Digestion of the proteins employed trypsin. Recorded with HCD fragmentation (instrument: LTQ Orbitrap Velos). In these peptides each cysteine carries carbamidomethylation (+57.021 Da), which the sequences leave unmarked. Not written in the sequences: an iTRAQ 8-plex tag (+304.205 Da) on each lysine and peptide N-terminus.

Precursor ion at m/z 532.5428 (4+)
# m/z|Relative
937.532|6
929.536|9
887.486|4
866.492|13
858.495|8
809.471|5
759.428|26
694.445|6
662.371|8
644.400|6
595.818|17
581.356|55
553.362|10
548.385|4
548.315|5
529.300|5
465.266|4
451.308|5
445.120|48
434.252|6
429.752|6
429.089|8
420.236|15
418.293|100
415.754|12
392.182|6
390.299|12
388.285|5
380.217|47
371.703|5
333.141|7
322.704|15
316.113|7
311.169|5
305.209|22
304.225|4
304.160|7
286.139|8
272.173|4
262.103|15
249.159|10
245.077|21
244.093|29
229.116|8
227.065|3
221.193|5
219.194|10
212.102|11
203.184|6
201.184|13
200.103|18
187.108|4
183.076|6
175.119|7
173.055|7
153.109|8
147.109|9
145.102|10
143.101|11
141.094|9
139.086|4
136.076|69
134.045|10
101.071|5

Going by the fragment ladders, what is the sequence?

With a charge of 4+, the precursor at m/z 532.5428 amounts to 2126.142 Da as a neutral molecule.

y ladder, read from the C-terminal end, beginning with water plus a proton (19.018):
y1 134.045: +115.027 = D
y2 262.103: +128.058 = Q
y3 333.141: +71.038 = A
Mass difference, last y ion to MH+: 1794.01 = a gap, not read here

b ions in order from the N-terminus, measured from a proton (1.007):
b1 418.293: +417.286 = L/I with the terminal +304.21
b2 581.356: +163.063 = Y
b3 694.445: +113.089 = L/I
b4 809.471: +115.026 = D
b5 866.492: +57.021 = G
b6 937.532: +71.040 = A

Given the precursor mass, the b ion at 937.532 and the y ion at 333.141 break bonds that are 857.48 apart: a gap, not read here

Sequence with mass gaps: LYLDGA<857.48>AQD. L stands for leucine or isoleucine, which have the same mass.

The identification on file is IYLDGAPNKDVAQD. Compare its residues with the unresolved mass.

- PNK[+304.2054]DV: calculated 857.491, observed 857.48
Whole peptide: calculated 2126.147 Da, measured 2126.142.

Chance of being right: 99%
Ions assigned: 418.293 b1, 136.076 imm(Y), 581.356 b2, 244.093 y2-18, 759.428 internal PNKD, 305.209 intact tag, 245.077 y2-17, 200.103 internal AQ, 595.818 y8^2+, 262.103 y2, 866.492 b5, 390.299 a1, 212.102 internal PN, 134.045 y1, 553.362 a2, 929.536 internal PNKDVA, 286.139 internal LDG, 229.116 internal LD, 858.495 internal PNKDV, 662.371 internal NKD, 173.055 internal DG, 333.141 y3, 316.113 y3-17, 392.182 internal YLD, 937.532 b6, 644.400 internal PNK, 694.445 b3, 101.071 imm(Q), 809.471 b4